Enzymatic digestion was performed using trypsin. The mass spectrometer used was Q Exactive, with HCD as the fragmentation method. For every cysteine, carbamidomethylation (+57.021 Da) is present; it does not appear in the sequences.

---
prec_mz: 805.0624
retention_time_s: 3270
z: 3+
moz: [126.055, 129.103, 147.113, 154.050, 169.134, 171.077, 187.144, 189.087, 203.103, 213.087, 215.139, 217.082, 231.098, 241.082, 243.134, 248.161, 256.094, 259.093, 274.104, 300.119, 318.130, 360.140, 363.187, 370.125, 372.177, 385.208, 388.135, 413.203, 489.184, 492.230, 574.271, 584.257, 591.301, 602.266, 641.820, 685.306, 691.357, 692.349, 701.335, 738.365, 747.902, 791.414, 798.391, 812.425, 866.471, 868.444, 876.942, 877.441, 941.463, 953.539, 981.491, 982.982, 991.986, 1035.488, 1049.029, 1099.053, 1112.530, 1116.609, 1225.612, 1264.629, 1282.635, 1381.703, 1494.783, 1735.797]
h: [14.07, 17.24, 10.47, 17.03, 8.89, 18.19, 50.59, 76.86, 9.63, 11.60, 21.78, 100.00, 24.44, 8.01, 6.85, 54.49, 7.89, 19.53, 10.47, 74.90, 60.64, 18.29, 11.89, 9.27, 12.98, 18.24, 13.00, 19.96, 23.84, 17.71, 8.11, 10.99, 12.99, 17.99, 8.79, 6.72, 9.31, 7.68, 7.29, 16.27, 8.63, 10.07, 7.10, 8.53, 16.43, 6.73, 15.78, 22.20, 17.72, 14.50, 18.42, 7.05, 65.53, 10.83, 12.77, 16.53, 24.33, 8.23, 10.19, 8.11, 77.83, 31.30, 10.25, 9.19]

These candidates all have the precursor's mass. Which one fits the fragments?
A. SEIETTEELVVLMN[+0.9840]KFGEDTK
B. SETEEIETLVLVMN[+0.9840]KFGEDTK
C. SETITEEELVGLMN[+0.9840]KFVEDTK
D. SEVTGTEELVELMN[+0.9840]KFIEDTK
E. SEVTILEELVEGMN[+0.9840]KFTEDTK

Result: C, SETITEEELVGLMN[+0.9840]KFVEDTK.

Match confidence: firm, 99%
Ion assignments:
- 129.103: y1-H2O
- 147.113: y1
- 187.144: int. TI-CO
- 189.087: a2
- 203.103: int. ET-CO
- 213.087: int. ET-H2O
- 215.139: int. TI
- 217.082: b2
- 231.098: int. ET
- 241.082: int. EE-H2O
- 243.134: int. EL
- 248.161: y2
- 259.093: int. EE
- 300.119: b3-H2O
- 318.130: b3
- 360.140: int. TEE
- 363.187: y3
- 370.125: int. EEE-H2O
- 372.177: int. EEL
- 388.135: int. EEE
- 413.203: b4-H2O
- 489.184: int. TEEE
- 492.230: y4
- 574.271: y5-NH3
- 591.301: y5
- 641.820: y11++
- 691.357: y12++
- 738.365: y6
- 747.902: y13++
- 812.425: y14++
- 876.942: y15++
- 877.441: y15++ isotope
- 941.463: y16++
- 981.491: y8
- 982.982: y17-H2O++
- 991.986: y17++
- 1099.053: y19++
- 1112.530: y9
- 1225.612: y10
- 1264.629: y11-H2O
- 1282.635: y11
- 1381.703: y12
- 1494.783: y13